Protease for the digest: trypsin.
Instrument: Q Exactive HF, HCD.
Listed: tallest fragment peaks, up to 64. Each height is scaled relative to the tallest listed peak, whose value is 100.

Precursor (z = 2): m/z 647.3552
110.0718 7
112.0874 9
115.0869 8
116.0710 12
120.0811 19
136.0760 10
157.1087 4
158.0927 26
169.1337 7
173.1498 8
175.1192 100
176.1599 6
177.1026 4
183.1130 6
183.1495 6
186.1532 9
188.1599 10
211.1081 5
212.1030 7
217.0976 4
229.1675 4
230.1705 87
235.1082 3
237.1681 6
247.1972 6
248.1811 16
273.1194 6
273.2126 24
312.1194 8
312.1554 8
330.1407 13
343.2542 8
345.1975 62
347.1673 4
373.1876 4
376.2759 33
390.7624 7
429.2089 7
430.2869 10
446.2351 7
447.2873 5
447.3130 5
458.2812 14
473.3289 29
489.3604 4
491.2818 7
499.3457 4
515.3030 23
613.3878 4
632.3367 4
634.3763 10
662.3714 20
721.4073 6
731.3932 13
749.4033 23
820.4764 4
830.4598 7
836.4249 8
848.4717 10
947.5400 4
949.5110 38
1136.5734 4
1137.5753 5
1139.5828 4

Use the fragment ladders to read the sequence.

With m/z 647.3552 and charge 2+, the precursor has a neutral mass of 1292.696 Da.

y ions, from the C-terminus, starting at water plus a proton (19.018):
y1 175.1192: +156.1014 = R
y3 347.1673: +172.0481 = a gap consistent with D + G
y4 446.2351: +99.0678 = V
y6 632.3367: +186.1016 = a gap consistent with S + V
y8 836.4249: +204.0882 = a gap consistent with F + G
y9 949.5110: +113.0861 = L/I
Between the last y ion and the whole peptide (MH+): 344.19 = D with the terminal +229.16

Take a proton (1.007) as the start and read the b series from the N-terminus:
b1 345.1975: +344.1902 = D with the terminal +229.16
b2 458.2812: +113.0837 = L/I
b3 515.3030: +57.0218 = G
b4 662.3714: +147.0684 = F
b5 749.4033: +87.0319 = S
b6 848.4717: +99.0684 = V
b7 947.5400: +99.0683 = V
From the final b ion to the full peptide (MH+, water subtracted): 328.15 = unidentified residues

What the steps support is [TMT6plex]-DLGFSVV<172.0481>R; they leave the rest open. Read L as L or I.

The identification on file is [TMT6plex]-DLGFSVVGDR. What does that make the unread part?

The gap of 172.0481 is GD, calculated 172.048.
Total: 1292.693 Da calculated, 1292.696 Da from the precursor.

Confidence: 99%
Interpreted peaks: 112.09 is R-NH3 immonium, 120.08 is F immonium, 157.11 is y1-H2O, 158.09 is y1-NH3, 175.12 is y1, 217.10 is int FS-H2O, 230.17 is tag ion, 235.11 is int FS, 273.12 is y2-NH3, 330.14 is y3-NH3, 345.20 is b1, 347.17 is y3, 429.21 is y4-NH3, 430.29 is a2, 446.24 is y4, 458.28 is b2, 515.30 is b3, 632.34 is y6, 634.38 is a4, 662.37 is b4, 721.41 is a5, 731.39 is b5-H2O, 749.40 is b5, 820.48 is a6, 830.46 is b6-H2O, 836.42 is y8, 848.47 is b6, 947.54 is b7, 949.51 is y9